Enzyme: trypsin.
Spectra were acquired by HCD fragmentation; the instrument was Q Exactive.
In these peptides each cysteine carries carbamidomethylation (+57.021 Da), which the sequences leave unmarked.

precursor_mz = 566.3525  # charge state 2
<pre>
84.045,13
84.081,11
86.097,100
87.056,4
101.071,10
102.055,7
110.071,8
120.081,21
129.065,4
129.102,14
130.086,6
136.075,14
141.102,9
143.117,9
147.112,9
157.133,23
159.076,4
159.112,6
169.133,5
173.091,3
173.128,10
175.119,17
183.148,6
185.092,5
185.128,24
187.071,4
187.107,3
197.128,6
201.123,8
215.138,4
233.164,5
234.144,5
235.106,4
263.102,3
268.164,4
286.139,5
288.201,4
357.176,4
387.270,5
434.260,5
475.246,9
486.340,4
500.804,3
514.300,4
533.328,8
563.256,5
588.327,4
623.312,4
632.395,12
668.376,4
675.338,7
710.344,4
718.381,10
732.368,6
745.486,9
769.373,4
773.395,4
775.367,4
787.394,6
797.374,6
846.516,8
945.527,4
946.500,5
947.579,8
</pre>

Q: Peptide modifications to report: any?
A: Nope.

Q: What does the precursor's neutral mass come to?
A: It is 1130.690 Da, since (m/z − 1.00728) × 2 gives that value.

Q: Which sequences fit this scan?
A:
1. LATTLVVTVSK (near certain, 99%)

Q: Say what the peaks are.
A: immonium K-NH3 = 84.081 | immonium L/I = 86.097 | y1-H2O = 129.102 | y1-NH3 = 130.086 | y1 = 147.112 | a2 = 157.133 | int(VS-CO) = 159.112 | int(AT) = 173.091 | int(VT-CO) = 173.128 | b2 = 185.128 | int(VS) = 187.107 | int(TL-H2O) = 197.128 | int(VT) = 201.123 | int(TL) = 215.138 | y2 = 234.144 | b3-H2O = 268.164 | y4 = 434.260 | y10-H2O++ = 500.804 | y5 = 533.328 | y6 = 632.395 | y7 = 745.486 | y9 = 947.579
Looks chimeric with: RAELETSISSGYLDR, 3+, precursor 566.29. Ions: y1 = 175.119 | y5 = 623.312 | y6 = 710.344 | b7 = 787.394 | y7 = 797.374